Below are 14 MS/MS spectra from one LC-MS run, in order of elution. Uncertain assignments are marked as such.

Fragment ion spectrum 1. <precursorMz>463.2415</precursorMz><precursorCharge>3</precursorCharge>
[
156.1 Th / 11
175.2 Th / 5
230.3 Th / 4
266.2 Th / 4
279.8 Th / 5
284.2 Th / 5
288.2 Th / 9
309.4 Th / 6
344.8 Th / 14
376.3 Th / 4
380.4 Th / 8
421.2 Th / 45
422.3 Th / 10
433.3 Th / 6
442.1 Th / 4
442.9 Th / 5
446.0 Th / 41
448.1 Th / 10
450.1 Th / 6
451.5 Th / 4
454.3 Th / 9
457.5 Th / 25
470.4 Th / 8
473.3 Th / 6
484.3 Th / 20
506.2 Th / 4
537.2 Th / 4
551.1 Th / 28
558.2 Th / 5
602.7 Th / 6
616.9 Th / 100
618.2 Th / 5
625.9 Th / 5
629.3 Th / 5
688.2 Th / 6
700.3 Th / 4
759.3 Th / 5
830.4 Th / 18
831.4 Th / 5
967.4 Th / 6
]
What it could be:
#1 (tmt)-MQQAAAHPPAH - 0.99
Assignments: 616.9 -> b10++ | 421.2 -> y4 | 457.5 -> parent-H2O+++ | 484.3 -> b7++ | 830.4 -> b6 | 344.8 -> b4++ | 156.1 -> y1 | 422.3 -> y4 iso1 | 380.4 -> b5++ | 688.2 -> b4 | 967.4 -> b7 | 279.8 -> y5++ | 759.3 -> b5 | 629.3 -> y6 | 558.2 -> y5 | 831.4 -> b6 iso1 | 700.3 -> y7

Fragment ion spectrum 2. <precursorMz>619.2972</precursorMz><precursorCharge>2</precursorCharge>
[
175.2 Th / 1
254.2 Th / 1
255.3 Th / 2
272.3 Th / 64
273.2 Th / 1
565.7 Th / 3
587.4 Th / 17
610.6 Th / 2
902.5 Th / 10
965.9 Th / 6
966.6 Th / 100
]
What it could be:
#1 (tmt)-NMM(ox)AASDPR - 0.50
#2 (tmt)-NM(ox)MAASDPR - 0.40
Assignments (best match): 966.6 -> b7 | 272.3 -> y2 | 255.3 -> y2-NH3 | 254.2 -> y2-H2O | 175.2 -> y1

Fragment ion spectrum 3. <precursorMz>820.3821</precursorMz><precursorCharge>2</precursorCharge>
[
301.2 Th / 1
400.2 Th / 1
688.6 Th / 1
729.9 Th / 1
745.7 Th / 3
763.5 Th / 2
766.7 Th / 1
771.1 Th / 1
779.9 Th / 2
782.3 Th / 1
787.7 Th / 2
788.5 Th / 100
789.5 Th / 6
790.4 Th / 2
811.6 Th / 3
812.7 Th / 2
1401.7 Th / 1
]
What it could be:
#1 (tmt)-AVQC(cam)M(ox)NQC(cam)VER - 0.90
Assignments: 788.5 -> y6-NH3 | 789.5 -> y6-NH3 iso1 | 811.6 -> parent-H2O++ | 301.2 -> b1 | 400.2 -> b2

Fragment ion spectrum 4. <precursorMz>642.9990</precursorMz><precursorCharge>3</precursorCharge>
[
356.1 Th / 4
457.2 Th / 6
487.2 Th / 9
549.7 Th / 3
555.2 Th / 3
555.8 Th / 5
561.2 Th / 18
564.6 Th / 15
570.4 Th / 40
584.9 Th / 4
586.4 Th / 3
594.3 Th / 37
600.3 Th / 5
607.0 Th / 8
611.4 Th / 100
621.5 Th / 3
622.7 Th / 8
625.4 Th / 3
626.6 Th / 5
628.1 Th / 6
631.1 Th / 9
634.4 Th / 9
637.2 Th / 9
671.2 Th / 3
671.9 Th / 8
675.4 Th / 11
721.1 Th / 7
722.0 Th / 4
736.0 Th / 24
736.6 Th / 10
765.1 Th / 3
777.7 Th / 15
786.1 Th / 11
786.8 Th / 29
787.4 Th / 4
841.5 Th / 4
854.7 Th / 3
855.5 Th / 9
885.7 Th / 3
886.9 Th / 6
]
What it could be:
#1 (tmt)-QEPAAEK(tmt)EETHAE - 0.99
Assignments: 570.4 -> b11+++ | 594.3 -> b12+++ | 786.8 -> b10++ | 736.0 -> b9++ | 777.7 -> b10-H2O++ | 487.2 -> b2 | 607.0 -> b7++ | 721.1 -> y11++ | 457.2 -> y4 | 356.1 -> y3

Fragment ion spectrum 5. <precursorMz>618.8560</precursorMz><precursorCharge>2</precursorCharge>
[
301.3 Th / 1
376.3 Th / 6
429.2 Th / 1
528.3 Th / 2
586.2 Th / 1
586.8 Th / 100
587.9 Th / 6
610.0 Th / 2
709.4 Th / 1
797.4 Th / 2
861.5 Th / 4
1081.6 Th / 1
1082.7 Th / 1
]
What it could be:
#1 (tmt)-AQVAM(ox)DK(tmt) - 0.90
Assignments: 376.3 -> y1 | 861.5 -> b6 | 528.3 -> b3 | 429.2 -> b2 | 301.3 -> b1

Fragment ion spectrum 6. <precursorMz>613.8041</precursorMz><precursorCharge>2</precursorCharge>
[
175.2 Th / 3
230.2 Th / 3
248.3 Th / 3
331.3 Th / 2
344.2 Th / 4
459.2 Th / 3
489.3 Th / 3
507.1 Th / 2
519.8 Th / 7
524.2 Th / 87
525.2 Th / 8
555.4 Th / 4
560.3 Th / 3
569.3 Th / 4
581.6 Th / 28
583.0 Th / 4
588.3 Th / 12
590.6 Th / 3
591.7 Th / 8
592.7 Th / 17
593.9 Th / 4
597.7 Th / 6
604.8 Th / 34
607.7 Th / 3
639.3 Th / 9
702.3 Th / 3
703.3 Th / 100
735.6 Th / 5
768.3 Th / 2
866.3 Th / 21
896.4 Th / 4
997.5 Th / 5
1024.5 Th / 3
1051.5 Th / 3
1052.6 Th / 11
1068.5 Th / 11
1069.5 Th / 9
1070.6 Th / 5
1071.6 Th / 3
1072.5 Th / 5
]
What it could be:
#1 (tmt)-TQEDYWR - 0.99
Assignments: 703.3 -> b4 | 524.2 -> y3 | 604.8 -> parent-H2O++ | 866.3 -> b5 | 588.3 -> b3 | 1052.6 -> b6 | 639.3 -> y4 | 525.2 -> y3 iso1 | 896.4 -> y6 | 344.2 -> y2-NH3 | 1024.5 -> a6 | 459.2 -> b2 | 175.2 -> y1 | 560.3 -> a3 | 507.1 -> y3-NH3 | 768.3 -> y5 | 331.3 -> b1

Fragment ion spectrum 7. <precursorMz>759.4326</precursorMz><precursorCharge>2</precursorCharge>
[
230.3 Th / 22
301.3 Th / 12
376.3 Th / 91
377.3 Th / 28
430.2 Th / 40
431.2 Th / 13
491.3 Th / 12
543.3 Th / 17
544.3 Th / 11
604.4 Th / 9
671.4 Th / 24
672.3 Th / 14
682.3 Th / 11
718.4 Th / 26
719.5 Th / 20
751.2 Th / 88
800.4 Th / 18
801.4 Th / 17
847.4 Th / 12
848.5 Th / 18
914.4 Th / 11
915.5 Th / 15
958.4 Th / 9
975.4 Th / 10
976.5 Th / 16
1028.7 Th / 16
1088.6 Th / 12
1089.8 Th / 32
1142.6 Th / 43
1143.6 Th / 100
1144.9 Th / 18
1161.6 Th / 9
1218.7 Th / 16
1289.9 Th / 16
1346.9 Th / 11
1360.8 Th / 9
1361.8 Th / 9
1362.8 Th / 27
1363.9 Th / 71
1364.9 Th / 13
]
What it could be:
#1 (tmt)-AELQENLDK(tmt) - 0.99
Assignments: 376.3 -> y1 | 1142.6 -> b8 | 430.2 -> b2 | 377.3 -> y1 iso1 | 718.4 -> y4 | 671.4 -> b4 | 800.4 -> b5 | 543.3 -> b3 | 672.3 -> b4 iso1 | 431.2 -> b2 iso1 | 847.4 -> y5 | 491.3 -> y2 | 301.3 -> b1 | 1088.6 -> y7 | 914.4 -> b6 | 975.4 -> y6 | 604.4 -> y3 | 958.4 -> y6-NH3

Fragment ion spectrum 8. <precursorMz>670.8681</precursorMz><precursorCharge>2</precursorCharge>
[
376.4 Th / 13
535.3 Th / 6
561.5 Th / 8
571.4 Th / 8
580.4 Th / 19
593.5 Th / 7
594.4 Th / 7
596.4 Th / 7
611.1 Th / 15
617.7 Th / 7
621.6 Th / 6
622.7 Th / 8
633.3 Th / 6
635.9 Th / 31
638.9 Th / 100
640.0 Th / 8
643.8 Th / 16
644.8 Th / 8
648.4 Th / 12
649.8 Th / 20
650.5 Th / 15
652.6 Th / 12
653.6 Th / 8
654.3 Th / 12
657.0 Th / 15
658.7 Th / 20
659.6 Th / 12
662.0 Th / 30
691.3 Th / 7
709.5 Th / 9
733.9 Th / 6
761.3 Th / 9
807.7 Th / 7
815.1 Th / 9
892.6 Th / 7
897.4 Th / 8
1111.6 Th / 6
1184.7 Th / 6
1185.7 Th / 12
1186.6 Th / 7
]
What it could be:
#1 (tmt)-DVGMEGFK(tmt) - 0.90
Assignments: 662.0 -> parent-H2O++ | 580.4 -> y3 | 376.4 -> y1 | 761.3 -> b5 | 709.5 -> y4 | 897.4 -> y6

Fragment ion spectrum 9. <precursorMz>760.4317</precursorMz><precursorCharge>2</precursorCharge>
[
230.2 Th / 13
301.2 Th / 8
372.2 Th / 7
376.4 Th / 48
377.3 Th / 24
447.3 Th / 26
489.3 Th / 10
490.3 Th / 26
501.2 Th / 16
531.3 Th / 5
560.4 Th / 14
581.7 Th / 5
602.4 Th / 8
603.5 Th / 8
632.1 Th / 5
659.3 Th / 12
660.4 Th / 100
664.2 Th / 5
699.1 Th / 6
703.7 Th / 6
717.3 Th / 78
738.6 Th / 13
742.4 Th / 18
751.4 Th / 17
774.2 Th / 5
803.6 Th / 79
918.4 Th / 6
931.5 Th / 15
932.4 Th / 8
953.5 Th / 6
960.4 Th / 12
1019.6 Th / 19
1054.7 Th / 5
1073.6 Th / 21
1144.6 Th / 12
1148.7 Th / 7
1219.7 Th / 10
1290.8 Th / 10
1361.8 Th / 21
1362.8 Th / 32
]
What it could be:
#1 (tmt)-AAETDGWIAK(tmt) - 0.99
Assignments: 803.6 -> y5 | 717.3 -> b5 | 376.4 -> y1 | 447.3 -> y2 | 1073.6 -> b8 | 1019.6 -> y7 | 751.4 -> parent-H2O++ | 501.2 -> b3 | 560.4 -> y3 | 960.4 -> b7 | 1144.6 -> b9 | 1219.7 -> y9 | 602.4 -> b4 | 301.2 -> b1 | 1148.7 -> y8 | 372.2 -> b2 | 918.4 -> y6

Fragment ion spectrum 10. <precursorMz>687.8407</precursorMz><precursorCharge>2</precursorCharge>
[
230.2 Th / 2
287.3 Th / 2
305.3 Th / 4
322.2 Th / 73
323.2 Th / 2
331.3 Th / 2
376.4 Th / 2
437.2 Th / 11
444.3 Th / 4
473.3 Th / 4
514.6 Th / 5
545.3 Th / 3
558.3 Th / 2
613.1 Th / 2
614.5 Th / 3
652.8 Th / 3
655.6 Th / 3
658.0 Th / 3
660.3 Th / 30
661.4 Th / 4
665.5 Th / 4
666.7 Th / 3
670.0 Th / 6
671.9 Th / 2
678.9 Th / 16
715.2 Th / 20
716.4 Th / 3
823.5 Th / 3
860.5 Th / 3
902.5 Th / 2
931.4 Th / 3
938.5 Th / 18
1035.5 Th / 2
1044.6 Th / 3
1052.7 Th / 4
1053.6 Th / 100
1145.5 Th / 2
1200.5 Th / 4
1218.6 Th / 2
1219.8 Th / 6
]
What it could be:
#1 (tmt)-TLTDYDDFR - 0.99
Assignments: 1053.6 -> b7 | 322.2 -> y2 | 660.3 -> b4 | 715.2 -> y5 | 938.5 -> b6 | 678.9 -> parent-H2O++ | 437.2 -> y3 | 661.4 -> b4 iso1 | 1200.5 -> b8 | 444.3 -> b2 | 545.3 -> b3 | 823.5 -> b5 | 1044.6 -> y8 | 931.4 -> y7 | 331.3 -> b1 | 1035.5 -> b7-H2O

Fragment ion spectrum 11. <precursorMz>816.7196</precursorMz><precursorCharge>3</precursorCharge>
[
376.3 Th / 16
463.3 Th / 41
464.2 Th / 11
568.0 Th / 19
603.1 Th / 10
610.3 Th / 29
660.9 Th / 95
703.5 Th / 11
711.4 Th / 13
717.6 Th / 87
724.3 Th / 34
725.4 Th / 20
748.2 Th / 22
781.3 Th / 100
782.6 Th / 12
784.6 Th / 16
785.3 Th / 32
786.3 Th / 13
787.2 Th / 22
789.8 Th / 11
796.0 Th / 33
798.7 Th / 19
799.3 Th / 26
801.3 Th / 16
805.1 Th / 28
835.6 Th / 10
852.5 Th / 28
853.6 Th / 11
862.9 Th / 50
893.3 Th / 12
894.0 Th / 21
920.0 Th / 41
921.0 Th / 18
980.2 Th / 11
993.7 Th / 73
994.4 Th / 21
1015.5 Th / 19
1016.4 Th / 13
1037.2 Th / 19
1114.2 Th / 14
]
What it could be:
#1 (tmt)-MHC(cam)M(ox)EEAADLYQNFSK(tmt) - 0.60
#2 (tmt)-M(ox)HC(cam)MEEAADLYQNFSK(tmt) - 0.35
Assignments (best match): 660.9 -> b9++ | 717.6 -> b10++ | 993.7 -> b14++ | 862.9 -> b12++ | 920.0 -> b13++ | 463.3 -> y2 | 724.3 -> y4 | 610.3 -> y3 | 852.5 -> y5 | 799.3 -> b11++ | 787.2 -> b4-H2O | 725.4 -> y4 iso1 | 1037.2 -> b15++ | 568.0 -> b7++ | 1015.5 -> y6 | 376.3 -> y1 | 1016.4 -> y6 iso1 | 853.6 -> y5 iso1 | 464.2 -> y2 iso1 | 789.8 -> b11-H2O++ | 603.1 -> b8++

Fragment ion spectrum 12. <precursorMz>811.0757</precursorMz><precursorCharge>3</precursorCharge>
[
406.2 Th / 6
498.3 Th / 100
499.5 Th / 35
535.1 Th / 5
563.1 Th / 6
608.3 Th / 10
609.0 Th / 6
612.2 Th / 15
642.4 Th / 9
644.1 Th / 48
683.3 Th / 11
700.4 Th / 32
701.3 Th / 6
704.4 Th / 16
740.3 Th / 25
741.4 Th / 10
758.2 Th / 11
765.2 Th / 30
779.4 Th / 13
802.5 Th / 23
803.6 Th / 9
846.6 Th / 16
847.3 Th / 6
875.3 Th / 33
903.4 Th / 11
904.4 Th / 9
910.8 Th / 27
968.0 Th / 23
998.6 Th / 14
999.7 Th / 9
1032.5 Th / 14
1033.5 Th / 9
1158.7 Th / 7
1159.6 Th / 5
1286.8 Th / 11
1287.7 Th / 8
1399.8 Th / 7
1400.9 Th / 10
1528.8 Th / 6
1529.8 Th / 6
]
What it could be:
#1 (tmt)-IWLC(cam)PVC(cam)GAIEYGANPPER - 0.99
Assignments: 498.3 -> y4 | 644.1 -> b9++ | 875.3 -> b13++ | 700.4 -> b10++ | 765.2 -> b11++ | 910.8 -> b14++ | 740.3 -> y7 | 802.5 -> b4 | 968.0 -> b15++ | 846.6 -> b12++ | 612.2 -> y5 | 1032.5 -> y9 | 998.6 -> b6 | 903.4 -> y8 | 683.3 -> y6 | 1286.8 -> b9 | 741.4 -> y7 iso1 | 1033.5 -> y9 iso1 | 642.4 -> b3 | 803.6 -> b4 iso1 | 999.7 -> b6 iso1 | 1287.7 -> b9 iso1 | 1399.8 -> b10 | 1158.7 -> b7 | 609.0 -> y11++ | 1528.8 -> b11 | 1529.8 -> b11 iso1 | 1159.6 -> b7 iso1

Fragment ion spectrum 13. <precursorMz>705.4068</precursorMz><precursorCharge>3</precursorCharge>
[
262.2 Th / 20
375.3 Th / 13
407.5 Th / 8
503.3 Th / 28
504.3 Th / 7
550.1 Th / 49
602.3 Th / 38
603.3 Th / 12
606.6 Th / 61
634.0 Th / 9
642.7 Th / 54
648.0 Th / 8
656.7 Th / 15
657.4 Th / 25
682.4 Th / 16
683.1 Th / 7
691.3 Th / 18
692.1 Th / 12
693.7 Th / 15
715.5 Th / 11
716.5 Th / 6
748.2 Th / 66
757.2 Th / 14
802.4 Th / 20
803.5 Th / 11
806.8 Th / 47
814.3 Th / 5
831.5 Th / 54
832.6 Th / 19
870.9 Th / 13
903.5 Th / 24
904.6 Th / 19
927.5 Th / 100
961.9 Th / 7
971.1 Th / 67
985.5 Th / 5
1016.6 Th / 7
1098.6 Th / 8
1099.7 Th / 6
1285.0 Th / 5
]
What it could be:
#1 (tmt)-GVASDTAPGLITSIVQLSR - 0.99
Assignments: 927.5 -> b17++ | 748.2 -> b14-H2O++ | 606.6 -> b11++ | 642.7 -> y12++ | 831.5 -> b7 | 550.1 -> b10++ | 806.8 -> b15++ | 602.3 -> y5 | 503.3 -> y4 | 657.4 -> b12++ | 903.5 -> y8 | 262.2 -> y2 | 802.4 -> y7 | 832.6 -> b7 iso1 | 757.2 -> b14++ | 870.9 -> b16++ | 375.3 -> y3 | 603.3 -> y5 iso1 | 715.5 -> y6 | 648.0 -> b12-H2O++ | 1098.6 -> b10 | 504.3 -> y4 iso1 | 1016.6 -> y9 | 716.5 -> y6 iso1 | 1099.7 -> b10 iso1 | 985.5 -> b9

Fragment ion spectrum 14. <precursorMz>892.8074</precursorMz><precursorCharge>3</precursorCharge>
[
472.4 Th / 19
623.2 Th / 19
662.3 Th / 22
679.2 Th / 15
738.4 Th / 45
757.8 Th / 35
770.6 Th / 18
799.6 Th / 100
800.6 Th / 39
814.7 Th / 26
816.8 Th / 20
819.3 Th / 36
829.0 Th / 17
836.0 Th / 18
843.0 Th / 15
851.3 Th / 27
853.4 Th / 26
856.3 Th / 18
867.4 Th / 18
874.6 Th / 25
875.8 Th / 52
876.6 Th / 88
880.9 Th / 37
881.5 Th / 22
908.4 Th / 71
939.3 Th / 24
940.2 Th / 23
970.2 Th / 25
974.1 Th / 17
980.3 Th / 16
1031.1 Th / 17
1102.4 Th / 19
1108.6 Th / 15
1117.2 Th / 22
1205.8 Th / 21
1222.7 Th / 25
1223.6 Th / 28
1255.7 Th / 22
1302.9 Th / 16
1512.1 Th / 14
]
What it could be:
#1 (tmt)-ELITIPDGSSVLGGTVGLDWFDR - 0.90
Assignments: 799.6 -> b5 | 908.4 -> y7 | 875.8 -> b16-H2O++ | 738.4 -> y5 | 800.6 -> b5 iso1 | 851.3 -> y6 | 970.2 -> b18++ | 1222.7 -> y11 | 939.3 -> y18++ | 623.2 -> y4 | 472.4 -> b2 | 836.0 -> b15++ | 1108.6 -> y9 | 1512.1 -> b13

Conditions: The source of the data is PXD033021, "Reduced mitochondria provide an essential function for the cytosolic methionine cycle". The biological material was derived from Paratrimastix pyriformis. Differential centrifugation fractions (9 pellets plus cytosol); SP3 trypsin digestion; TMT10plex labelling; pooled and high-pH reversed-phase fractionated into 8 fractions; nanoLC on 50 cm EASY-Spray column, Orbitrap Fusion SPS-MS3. Conditions of this sample: material: cells; tmt channels: differential centrifugation subcellular fractions (LOPIT). Proteins were subjected to digestion with trypsin. MS/MS on Orbitrap Fusion, fragmentation by CID. Low-resolution MS/MS; allow 0.5 m/z on fragment masses.